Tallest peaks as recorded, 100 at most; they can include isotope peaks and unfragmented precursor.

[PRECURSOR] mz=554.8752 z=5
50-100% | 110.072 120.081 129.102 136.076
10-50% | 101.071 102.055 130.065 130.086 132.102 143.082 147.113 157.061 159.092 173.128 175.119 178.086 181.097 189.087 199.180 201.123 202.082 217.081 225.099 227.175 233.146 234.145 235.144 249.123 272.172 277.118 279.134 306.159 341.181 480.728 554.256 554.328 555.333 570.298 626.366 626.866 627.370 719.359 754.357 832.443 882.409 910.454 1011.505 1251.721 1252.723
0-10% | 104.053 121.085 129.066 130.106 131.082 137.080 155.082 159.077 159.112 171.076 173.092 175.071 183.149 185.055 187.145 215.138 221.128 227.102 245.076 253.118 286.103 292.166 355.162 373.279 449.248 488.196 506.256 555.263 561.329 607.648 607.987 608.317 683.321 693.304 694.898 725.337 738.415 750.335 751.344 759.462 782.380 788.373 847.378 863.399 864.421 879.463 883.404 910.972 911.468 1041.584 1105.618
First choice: VYKEDDEASEESHPINWRPDLLK
Posterior probability: 90%
Mods: none
Formula: C122H184N32O42
Precursor mass error: +5.4 ppm
Share of listed intensity explained: 41%
Cleavages seen: 8 of 22
Species: Drosophila melanogaster
Residues whose order the peaks leave open: V1-D6, E7-A8, S9-E11, P14-I15, N16-D20
Fragment annotation:
102.06	immonium E
110.07	immonium H
129.10	y1-H2O
130.09	y1-NH3
130.11	y1-H2O iso1
136.08	immonium Y
137.08	immonium Y iso1
147.11	y1
159.09	immonium W
187.15	y3++
235.14	a2
373.28	y3
607.65	y15+++
607.99	y15+++ iso1
608.32	y15+++ iso2
626.37	y10++
626.87	y10++ iso1
627.37	y10++ iso2
694.90	y11++
738.42	y12++
750.34	b6
751.34	b6 iso1
910.97	y15++
911.47	y15++ iso1
1041.58	y8
1251.72	y10
1252.72	y10 iso1

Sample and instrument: The biological material was derived from Drosophila melanogaster. Proteolytic enzyme: trypsin. Acquisition details: instrument Q Exactive, fragmentation HCD.